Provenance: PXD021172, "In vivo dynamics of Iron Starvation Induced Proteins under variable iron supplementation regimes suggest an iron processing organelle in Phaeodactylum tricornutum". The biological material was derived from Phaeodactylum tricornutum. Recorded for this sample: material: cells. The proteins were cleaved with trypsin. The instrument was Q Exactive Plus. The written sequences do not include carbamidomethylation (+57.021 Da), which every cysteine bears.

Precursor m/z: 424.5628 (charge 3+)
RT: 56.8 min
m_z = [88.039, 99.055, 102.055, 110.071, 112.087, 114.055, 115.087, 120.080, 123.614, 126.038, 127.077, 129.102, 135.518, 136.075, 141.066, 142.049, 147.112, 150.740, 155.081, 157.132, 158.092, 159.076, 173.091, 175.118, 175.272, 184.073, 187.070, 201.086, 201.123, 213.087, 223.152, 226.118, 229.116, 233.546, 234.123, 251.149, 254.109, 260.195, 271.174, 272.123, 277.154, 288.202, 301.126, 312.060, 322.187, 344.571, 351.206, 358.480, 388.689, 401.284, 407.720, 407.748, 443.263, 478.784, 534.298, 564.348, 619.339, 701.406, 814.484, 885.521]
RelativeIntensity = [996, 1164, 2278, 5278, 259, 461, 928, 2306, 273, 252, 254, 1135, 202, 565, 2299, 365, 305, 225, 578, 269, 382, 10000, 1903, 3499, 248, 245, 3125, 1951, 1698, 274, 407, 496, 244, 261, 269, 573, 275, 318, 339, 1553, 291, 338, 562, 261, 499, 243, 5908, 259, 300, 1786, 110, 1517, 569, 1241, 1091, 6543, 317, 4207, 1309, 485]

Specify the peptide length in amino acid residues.
The peptide has 11 residues.

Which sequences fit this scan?
DAEAALHYLLR
Assignment confidence: very high, 99%
Not ruled out: nothing close

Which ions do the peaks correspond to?
- a(1), 88.04
- imm. E, 102.06
- imm. H, 110.07
- imm. R-NH3, 112.09
- imm. Y, 136.08
- y(1)-NH3, 158.09
- a(2), 159.08
- AE-CO internal, 173.09
- y(1), 175.12
- b(2), 187.07
- AE internal, 201.09
- LH-CO internal, 223.15
- LH internal, 251.15
- y(2)-NH3, 271.17
- AEA internal, 272.12
- YL internal, 277.15
- y(2), 288.20
- HY internal, 301.13
- ALH internal, 322.19
- y(5)++, 351.21
- y(3), 401.28
- y(6)++, 407.75
- y(7)++, 443.26
- y(8)++, 478.78
- y(9)-H2O++, 534.30
- y(4), 564.35
- y(5), 701.41
- y(6), 814.48
- y(7), 885.52